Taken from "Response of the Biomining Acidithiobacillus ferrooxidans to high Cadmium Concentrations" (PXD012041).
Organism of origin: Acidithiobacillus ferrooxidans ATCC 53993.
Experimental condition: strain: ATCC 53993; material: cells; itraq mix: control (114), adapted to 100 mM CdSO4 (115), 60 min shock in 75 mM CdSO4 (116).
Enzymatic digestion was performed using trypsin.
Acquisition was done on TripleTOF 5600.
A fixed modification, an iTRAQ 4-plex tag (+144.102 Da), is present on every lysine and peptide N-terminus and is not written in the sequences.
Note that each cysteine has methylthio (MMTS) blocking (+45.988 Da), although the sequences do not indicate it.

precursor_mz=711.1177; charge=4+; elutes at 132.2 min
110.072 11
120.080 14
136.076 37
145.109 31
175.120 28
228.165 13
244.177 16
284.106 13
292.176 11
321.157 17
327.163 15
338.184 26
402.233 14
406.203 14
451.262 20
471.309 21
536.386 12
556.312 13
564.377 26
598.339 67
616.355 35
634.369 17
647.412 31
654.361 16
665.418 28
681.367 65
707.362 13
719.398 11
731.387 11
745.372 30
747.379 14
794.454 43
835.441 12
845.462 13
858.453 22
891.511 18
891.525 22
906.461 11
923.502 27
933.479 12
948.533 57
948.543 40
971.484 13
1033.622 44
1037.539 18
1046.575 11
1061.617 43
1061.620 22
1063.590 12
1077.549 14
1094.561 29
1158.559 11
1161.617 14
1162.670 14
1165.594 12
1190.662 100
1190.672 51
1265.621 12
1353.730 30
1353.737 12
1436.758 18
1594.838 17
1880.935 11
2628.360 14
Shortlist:
#1 FKTPEGLEYTGTAGNELM[+15.9949]FIYR - almost certain, 99%
PTMs: oxidation on M18 | Molecular formula: C124[13C]6H197N29[15N]2O38S | Monoisotopic mass: 2840.4299 Da | Precursor error: +4.2 ppm | Matched intensity: 61% | Cleavages seen: 15 of 21 | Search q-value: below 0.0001 | Neutral mass: 2840.442 Da
Ions assigned:
m/z 175.120: y1
m/z 338.184: y2
m/z 451.262: y3
m/z 598.339: y4
m/z 745.372: y5
m/z 858.453: y6
m/z 1158.559: y9
m/z 292.176: b1
m/z 564.377: b2
m/z 665.418: b3
m/z 891.511: b5
m/z 948.543: b6
m/z 1061.620: b7
m/z 1190.662: b8
m/z 1353.730: b9
m/z 321.157: y2-NH3
m/z 681.367: y5-CH4SO
m/z 794.454: y6-CH4SO
m/z 923.502: y7-CH4SO
m/z 1037.539: y8-CH4SO
m/z 1094.561: y9-CH4SO
m/z 1165.594: y10-CH4SO
m/z 647.412: b3-H2O
m/z 1436.758: b10-H2O
m/z 1594.838: b12-H2O
m/z 536.386: a2
m/z 1033.622: a7
m/z 1162.670: a8
m/z 120.080: immonium F
m/z 136.076: immonium Y
m/z 145.109: tag ion